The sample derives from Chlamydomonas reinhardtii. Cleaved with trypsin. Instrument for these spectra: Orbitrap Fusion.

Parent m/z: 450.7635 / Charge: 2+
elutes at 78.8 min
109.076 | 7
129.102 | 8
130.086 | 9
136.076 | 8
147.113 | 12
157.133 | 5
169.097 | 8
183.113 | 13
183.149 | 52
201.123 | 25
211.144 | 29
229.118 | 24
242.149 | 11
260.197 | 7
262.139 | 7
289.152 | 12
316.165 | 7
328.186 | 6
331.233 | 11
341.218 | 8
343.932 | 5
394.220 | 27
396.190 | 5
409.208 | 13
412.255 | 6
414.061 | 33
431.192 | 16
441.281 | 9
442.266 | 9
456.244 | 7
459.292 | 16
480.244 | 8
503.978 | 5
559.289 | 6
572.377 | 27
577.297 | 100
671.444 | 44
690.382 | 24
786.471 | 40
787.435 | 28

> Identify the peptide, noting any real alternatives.
IPLPAFDK (prob. 0.99)

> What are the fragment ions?
y1 at 147.113 | y2 at 262.139 | y3 at 409.208 | y4 at 480.244 | y5 at 577.297 | y5++ at 289.152 | y6 at 690.382 | y7 at 787.435 | y7++ at 394.220 | b2 at 211.144 | y1-H2O at 129.102 | y1-NH3 at 130.086 | y5-H2O at 559.289 | a2 at 183.149 | internal PA at 169.097 | internal PAF at 316.165 | internal PAFD at 431.192

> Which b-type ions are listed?
b2.